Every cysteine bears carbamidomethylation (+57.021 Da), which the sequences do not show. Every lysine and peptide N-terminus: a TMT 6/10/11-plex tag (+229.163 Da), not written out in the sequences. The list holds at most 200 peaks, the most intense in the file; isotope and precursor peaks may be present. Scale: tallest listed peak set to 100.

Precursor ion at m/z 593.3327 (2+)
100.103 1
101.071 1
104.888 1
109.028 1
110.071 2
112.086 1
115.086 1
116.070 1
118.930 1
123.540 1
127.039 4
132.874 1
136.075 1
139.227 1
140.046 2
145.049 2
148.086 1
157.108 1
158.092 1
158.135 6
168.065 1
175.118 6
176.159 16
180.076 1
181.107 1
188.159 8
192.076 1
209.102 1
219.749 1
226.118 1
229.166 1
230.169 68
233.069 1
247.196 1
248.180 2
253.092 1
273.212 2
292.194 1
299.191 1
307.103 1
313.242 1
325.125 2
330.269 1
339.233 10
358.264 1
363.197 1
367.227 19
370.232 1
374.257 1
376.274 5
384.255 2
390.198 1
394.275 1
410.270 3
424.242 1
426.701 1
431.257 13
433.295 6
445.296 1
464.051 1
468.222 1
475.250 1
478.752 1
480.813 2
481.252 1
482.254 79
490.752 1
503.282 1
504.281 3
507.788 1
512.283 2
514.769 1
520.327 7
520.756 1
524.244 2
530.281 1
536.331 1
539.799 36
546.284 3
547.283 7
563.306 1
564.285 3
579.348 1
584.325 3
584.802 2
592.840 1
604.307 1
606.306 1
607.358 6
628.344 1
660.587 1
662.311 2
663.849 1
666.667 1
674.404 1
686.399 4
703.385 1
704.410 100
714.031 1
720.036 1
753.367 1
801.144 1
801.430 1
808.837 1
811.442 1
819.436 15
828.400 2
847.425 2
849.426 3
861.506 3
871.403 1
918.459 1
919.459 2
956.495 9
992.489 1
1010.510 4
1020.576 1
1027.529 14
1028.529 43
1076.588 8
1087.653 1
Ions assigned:
376.27,y1+
433.30,y2+
520.33,y3+
607.36,y4+
704.41,y5+
819.44,y6+
367.23,b1+
482.25,b2+
753.37,b5+
358.26,y1-H2O+
686.40,y5-H2O+
801.43,y6-H2O+
339.23,a1+
584.33,parent-H2O++
110.07,immonium H
230.17,whole tag
Interpretation: HDPSSGK
Confidence: 99%
Alternative assignments: none
Formula: C45[13C]8H86N12[15N]2O16
Mass error: -3.9 ppm
Intensity explained: 54%
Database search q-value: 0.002
Protein: Uncharacterized protein (NEMVEDRAFT_v1g212, A7SBZ1)
Species: Nematostella vectensis
Neutral mass: 1184.651 Da

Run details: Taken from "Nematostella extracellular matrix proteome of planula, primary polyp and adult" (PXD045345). Source species: Nematostella vectensis. Conditions of this sample: material: decellularized mesoglea (extracellular matrix). The proteins had been digested by trypsin. The peptides were measured on Q Exactive.